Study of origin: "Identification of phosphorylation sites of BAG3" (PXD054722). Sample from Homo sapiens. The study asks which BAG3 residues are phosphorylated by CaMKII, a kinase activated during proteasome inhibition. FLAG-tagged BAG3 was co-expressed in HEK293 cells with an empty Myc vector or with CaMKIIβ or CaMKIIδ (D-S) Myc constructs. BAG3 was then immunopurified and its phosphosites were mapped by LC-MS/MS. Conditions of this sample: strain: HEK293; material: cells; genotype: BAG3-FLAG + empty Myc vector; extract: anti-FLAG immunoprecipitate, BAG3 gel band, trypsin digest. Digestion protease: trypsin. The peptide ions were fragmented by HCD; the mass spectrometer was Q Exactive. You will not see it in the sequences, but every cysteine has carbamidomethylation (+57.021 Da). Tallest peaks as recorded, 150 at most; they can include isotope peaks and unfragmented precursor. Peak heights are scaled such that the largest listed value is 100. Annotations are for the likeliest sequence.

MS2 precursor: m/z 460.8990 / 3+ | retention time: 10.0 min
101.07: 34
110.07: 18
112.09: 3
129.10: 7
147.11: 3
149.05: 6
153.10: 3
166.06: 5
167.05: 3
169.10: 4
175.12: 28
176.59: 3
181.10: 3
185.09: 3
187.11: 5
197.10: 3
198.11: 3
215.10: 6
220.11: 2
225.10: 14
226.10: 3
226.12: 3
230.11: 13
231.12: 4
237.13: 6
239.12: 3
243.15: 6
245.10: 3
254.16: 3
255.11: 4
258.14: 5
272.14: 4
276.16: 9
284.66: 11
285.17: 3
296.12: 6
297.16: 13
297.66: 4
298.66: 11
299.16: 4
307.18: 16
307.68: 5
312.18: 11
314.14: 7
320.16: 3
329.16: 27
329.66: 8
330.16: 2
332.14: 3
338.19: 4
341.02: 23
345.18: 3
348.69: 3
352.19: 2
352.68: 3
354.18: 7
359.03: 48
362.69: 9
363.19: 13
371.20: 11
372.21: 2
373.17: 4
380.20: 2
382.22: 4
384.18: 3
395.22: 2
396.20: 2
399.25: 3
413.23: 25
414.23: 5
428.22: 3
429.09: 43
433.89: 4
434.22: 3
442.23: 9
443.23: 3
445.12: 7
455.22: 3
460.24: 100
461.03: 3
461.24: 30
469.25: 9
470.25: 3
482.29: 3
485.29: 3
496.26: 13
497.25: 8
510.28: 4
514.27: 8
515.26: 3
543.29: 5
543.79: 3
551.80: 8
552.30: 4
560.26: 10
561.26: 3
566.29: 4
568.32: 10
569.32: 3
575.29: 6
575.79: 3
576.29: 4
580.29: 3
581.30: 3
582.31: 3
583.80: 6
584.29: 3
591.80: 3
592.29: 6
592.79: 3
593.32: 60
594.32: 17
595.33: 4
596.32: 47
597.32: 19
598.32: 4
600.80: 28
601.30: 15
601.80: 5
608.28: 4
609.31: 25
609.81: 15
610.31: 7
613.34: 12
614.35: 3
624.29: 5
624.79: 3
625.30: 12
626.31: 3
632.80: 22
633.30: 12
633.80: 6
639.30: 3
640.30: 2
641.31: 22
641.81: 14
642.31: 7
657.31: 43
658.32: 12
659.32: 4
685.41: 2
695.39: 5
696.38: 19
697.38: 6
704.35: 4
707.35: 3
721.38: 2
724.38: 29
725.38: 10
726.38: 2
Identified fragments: y1 at 175.12, y2 at 312.18, y3 at 413.23, y4 at 560.26, y5 at 657.31, y5^2+ at 329.16, y9^2+ at 583.80, y10^2+ at 641.31, b2 at 215.10, b3 at 371.20, b5 at 596.32, b5^2+ at 298.66, b6 at 724.38, b6^2+ at 362.69, y3-H2O at 395.22, y3-NH3 at 396.20, y3-H2O^2+ at 198.11, y4-CH4SO at 496.26, y5-CH4SO at 593.32, y5-H2O at 639.30, y5-CH4SO^2+ at 297.16, y5-H2O^2+ at 320.16, y6-CH4SO at 721.38, y6-H2O^2+ at 384.18, y9-CH4SO^2+ at 551.80, y9-NH3^2+ at 575.29, y10-CH4SO^2+ at 609.31, y10-NH3^2+ at 632.80, b3-NH3 at 354.18, b4-NH3^2+ at 226.12, b6-NH3 at 707.35, a2 at 187.11, a5 at 568.32, a6 at 696.38, p-NH3^3+ at 455.22, int(RPQ) at 382.22, int(DRPQ) at 497.25, int(RPQQ) at 510.28, immonium Q at 101.07, immonium H at 110.07, immonium R-NH3 at 112.09, y5-CH4SO^2+ isotope at 297.66, b5^2+ isotope at 299.16, y5^2+ isotope at 329.66, y5^2+ 2nd isotope at 330.16, b3 isotope at 372.21, y3 isotope at 414.23, y9-CH4SO^2+ isotope at 552.30, y4 isotope at 561.26, a5 isotope at 569.32, y9-NH3^2+ isotope at 575.79, y5-CH4SO isotope at 594.32, y5-CH4SO 2nd isotope at 595.33, b5 isotope at 597.32, b5 2nd isotope at 598.32, y10-CH4SO^2+ isotope at 609.81, y10-CH4SO^2+ 2nd isotope at 610.31, y10-NH3^2+ isotope at 633.30, y10-NH3^2+ 2nd isotope at 633.80, y10^2+ isotope at 641.81, y10^2+ 2nd isotope at 642.31, y5 isotope at 658.32, y5 2nd isotope at 659.32, a6 isotope at 697.38, b6 isotope at 725.38, b6 2nd isotope at 726.38
Best candidate: VDRPQQPM[+15.9949]THR [0.99]
Molecular formula: C56H93N21O18S
Monoisotopic mass: 1379.6728 Da
Matched intensity: 53%
Bond coverage: 9 of 10
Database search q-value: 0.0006
From protein: BAG family molecular chaperone regulator 3 (BAG3, O95817)
Protein's organism: Homo sapiens
Neutral mass: 1379.675 Da
Residues the ladder does not order: P4-Q5